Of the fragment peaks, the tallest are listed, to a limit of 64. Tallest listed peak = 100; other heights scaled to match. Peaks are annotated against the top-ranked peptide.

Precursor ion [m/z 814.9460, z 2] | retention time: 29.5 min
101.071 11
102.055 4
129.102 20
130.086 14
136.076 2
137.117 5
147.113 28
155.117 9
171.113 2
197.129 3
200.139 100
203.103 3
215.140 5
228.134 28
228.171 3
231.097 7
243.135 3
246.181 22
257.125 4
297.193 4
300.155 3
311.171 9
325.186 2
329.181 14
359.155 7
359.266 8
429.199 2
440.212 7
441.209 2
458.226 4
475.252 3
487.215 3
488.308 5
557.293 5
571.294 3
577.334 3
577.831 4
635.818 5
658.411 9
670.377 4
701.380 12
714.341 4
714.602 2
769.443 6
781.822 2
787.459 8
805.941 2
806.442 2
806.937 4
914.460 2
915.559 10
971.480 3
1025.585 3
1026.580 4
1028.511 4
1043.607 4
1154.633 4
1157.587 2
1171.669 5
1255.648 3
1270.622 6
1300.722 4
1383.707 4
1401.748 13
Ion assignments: y1 147.113 | y2 246.181 | y3 359.266 | y4 488.308 | y6 658.411 | y7 787.459 | y8 915.559 | y9 1043.607 | y10 1171.669 | y11 1300.722 | y12 1401.748 | y12^2 701.380 | b2 228.134 | b3 329.181 | b4 458.226 | b6 714.341 | b8 971.480 | b9 1028.511 | b10^2 571.294 | b11 1270.622 | b11^2 635.818 | b12 1383.707 | y1-H2O 129.102 | y1-NH3 130.086 | y2-H2O 228.171 | y7-H2O 769.443 | y9-H2O 1025.585 | y9-NH3 1026.580 | y10-NH3 1154.633 | y10-H2O^2 577.334 | y10-NH3^2 577.831 | b3-H2O 311.171 | b4-H2O 440.212 | a2 200.139 | precursor-H2O^2 805.941 | precursor-NH3^2 806.442 | int. GL 171.113 | int. IT-H2O 197.129 | int. TE-CO 203.103 | int. IT 215.140 | int. TE 231.097 | int. LE 243.135 | int. QQ 257.125 | int. EGL 300.155 | int. TEQ 359.155 | int. EGLE 429.199 | int. TEQQ 487.215 | imm(Q) 101.071 | imm(E) 102.055
Candidates, best first: {"(+57.02)-GITEQQKEGLEIVK": "moderate, 65%"}
Observed mass: 1627.877 Da

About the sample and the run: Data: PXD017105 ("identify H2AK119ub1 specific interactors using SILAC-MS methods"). The analysed material came from Homo sapiens. Sample details: strain: HEK293T; material: nuclear extract pull-down; extract: mononucleosome pull-down, in-gel digest; bait: H2AK119ub1 mononucleosome and unmodified H2A mononucleosome mixed. Protease: trypsin. The instrument in this experiment was Q Exactive; ions were fragmented by HCD.